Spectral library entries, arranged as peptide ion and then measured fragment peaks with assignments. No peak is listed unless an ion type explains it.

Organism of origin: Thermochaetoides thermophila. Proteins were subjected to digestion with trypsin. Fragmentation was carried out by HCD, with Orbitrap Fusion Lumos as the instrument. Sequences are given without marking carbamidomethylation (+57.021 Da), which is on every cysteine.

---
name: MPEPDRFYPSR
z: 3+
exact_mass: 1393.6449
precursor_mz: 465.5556
Mz: [342.178,359.203,413.222,421.875,510.751,519.261,574.776,575.277,583.784,623.302,632.308,1020.495]
rel_int: [467,535,1497,1395,479,7627,598,669,1718,483,10000,778]
annotation: ["y3-NH3","y3","y6^2","y10^3","y8-NH3^2","y8^2","y9-H2O^2","y9-H2O^2 M+1","y9^2","y10-H2O^2","y10^2","y8-NH3"]
Probability correct: 0.99

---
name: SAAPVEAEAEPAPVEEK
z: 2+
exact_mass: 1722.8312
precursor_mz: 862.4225
Mz: [197.128,201.087,229.118,230.113,258.145,268.165,276.155,312.119,326.171,327.167,330.130,365.218,387.188,397.208,398.240,401.167,405.198,426.235,455.214,494.261,526.251,537.267,555.277,583.309,597.288,601.319,608.304,623.303,626.314,672.356,737.346,738.864,747.870,751.398,755.356,769.409,783.388,880.440,898.451,955.435,969.488,1080.519,1098.530,1169.567,1280.599,1298.609,1397.677,1494.730]
rel_int: [2798,421,239,794,376,441,632,293,4021,822,375,352,849,2499,227,314,803,461,759,666,1595,440,538,415,1370,6104,260,692,373,574,248,445,2358,342,406,10000,479,1427,2028,253,4048,568,3433,4915,1011,4514,1161,1453]
annotation: ["int(PV)","int(EA)","int(VE)","b3","y2-H2O","int(APV)","y2","int(EAE-H2O)","int(PVE)","b4","int(EAE)","int(PAPV)","y3-H2O","int(APVE)","a5","int(EAEA)","y3","b5","int(PVEE)","int(PAPVE)","int(PVEAE)","b6-H2O","b6","y5-H2O","int(PVEAEA)","y5","b7-H2O","int(PAPVEE)","b7","y6","b8-H2O","y14-H2O^2","y14^2","y7-H2O","b8","y7","y15^2","y8-H2O","y8","b10","y9","y10-H2O","y10","y11","y12-H2O","y12","y13","y14"]
Probability correct: 0.99